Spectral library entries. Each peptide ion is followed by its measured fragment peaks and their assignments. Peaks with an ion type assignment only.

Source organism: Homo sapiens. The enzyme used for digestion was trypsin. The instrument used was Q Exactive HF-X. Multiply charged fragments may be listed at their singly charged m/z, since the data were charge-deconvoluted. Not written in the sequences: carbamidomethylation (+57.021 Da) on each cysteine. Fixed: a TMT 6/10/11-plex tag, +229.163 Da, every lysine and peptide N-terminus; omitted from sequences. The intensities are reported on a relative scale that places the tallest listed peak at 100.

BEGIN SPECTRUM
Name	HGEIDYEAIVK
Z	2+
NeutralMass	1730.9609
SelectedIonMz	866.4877
idx | Mass | intensity | ion
1 | 1731.97 | 100.0 | p
2 | 230.17 | 66.7 | cleaved tag
3 | 376.28 | 28.5 | y1
4 | 781.41 | 19.2 | b5
5 | 475.34 | 17.2 | y2
6 | 367.23 | 17.0 | b1
7 | 1144.55 | 12.4 | b8
8 | 553.29 | 12.1 | b3
9 | 951.57 | 8.6 | y6
10 | 1365.75 | 8.5 | y10
11 | 659.46 | 8.1 | y4
12 | 110.07 | 7.7 | imm H
13 | 1073.52 | 6.9 | b7
14 | 339.24 | 6.0 | a1
15 | 588.43 | 5.9 | y3
16 | 537.26 | 4.5 | b7++
17 | 944.47 | 4.2 | b6
18 | 136.08 | 4.2 | imm Y
19 | 572.78 | 3.7 | b8++
20 | 1356.70 | 3.6 | b10
21 | 1257.64 | 3.5 | b9
22 | 525.30 | 3.3 | a3
23 | 788.51 | 3.0 | y5
24 | 1179.68 | 2.7 | y8
25 | 666.38 | 2.6 | b4
END SPECTRUM
Match confidence: 99%

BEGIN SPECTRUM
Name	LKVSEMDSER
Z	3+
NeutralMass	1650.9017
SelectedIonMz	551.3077
idx | Mass | intensity | ion
1 | 230.17 | 100.0 | cleaved tag
2 | 391.19 | 85.4 | y3
3 | 175.12 | 81.9 | y1
4 | 1015.66 | 35.0 | b5
5 | 700.51 | 23.0 | b2
6 | 158.09 | 22.0 | y1-NH3
7 | 1348.76 | 18.0 | b8
8 | 771.59 | 15.4 | a3
9 | 343.25 | 14.8 | b1
10 | 637.26 | 13.9 | y5
11 | 1146.70 | 12.2 | b6
12 | 112.09 | 11.6 | imm R-NH3
13 | 315.26 | 11.3 | a1
14 | 672.52 | 10.4 | a2
15 | 102.05 | 9.9 | imm E
16 | 1330.74 | 8.5 | b8-H2O
17 | 853.34 | 7.6 | y7
END SPECTRUM
Match confidence: 99%

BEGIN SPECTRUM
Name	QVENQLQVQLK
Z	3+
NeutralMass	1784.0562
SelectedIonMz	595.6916
idx | Mass | intensity | ion
1 | 828.44 | 100.0 | b5
2 | 376.28 | 81.0 | y1
3 | 230.17 | 73.4 | cleaved tag
4 | 489.36 | 54.2 | y2
5 | 457.30 | 52.1 | b2
6 | 617.42 | 51.4 | y3
7 | 700.38 | 50.9 | b4
8 | 586.34 | 49.2 | b3
9 | 716.49 | 32.4 | y4
10 | 358.23 | 25.7 | b1
11 | 101.07 | 24.8 | imm Q
12 | 941.53 | 24.3 | b6
13 | 800.45 | 19.4 | a5
14 | 600.39 | 19.2 | y3-NH3
15 | 226.08 | 16.3 | internal EN-H2O
16 | 599.41 | 15.6 | y3-H2O
17 | 844.55 | 14.2 | y5
18 | 102.05 | 12.0 | imm E
19 | 242.15 | 10.4 | internal QL
20 | 827.52 | 10.4 | y5-NH3
21 | 1069.59 | 8.9 | b7
22 | 228.13 | 7.5 | internal QV
23 | 429.30 | 5.9 | a2
24 | 243.11 | 5.8 | internal NQ
25 | 811.42 | 5.1 | b5-NH3
26 | 705.42 | 5.0 | y10-H2O++
27 | 229.12 | 4.8 | internal VE
28 | 244.09 | 4.7 | internal EN
END SPECTRUM
Match confidence: 99%